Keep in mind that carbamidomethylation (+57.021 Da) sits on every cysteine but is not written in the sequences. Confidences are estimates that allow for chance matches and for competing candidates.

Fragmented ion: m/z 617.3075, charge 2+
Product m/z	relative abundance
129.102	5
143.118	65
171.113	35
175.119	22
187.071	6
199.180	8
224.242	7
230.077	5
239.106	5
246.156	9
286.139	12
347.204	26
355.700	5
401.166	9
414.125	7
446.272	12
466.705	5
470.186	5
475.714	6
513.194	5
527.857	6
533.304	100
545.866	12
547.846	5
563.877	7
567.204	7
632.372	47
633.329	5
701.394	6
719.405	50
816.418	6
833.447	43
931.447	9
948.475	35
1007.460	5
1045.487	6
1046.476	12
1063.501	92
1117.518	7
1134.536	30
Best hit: VADDNSVSVTAR
How sure: confident, 99%
Precursor mass error: +0.6 ppm
Measured neutral mass: 1232.600 Da
Residues whose order the peaks leave open: none
Labelled peaks: 143.118 [a2] | 171.113 [b2] | 175.119 [y1] | 187.071 [internal AD] | 230.077 [internal DN] | 246.156 [y2] | 286.139 [b3] | 347.204 [y3] | 401.166 [b4] | 446.272 [y4] | 533.304 [y5] | 632.372 [y6] | 701.394 [y7-18] | 719.405 [y7] | 816.418 [y8-17] | 833.447 [y8] | 931.447 [y9-17] | 948.475 [y9] | 1045.487 [y10-18] | 1046.476 [y10-17] | 1063.501 [y10] | 1117.518 [y11-17] | 1134.536 [y11]

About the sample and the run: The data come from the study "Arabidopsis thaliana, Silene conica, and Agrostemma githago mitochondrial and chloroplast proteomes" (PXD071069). Experimental condition: organism: Arabidopsis thaliana; strain: Col-0; material: purified chloroplasts from rosette leaves; time: about 9 weeks after sowing; medium: potting mix, short day (10 h light); extract: PreOmics iST lysis, S-trap tryptic digest. Digest: trypsin. Recorded with HCD fragmentation (instrument: Q Exactive HF).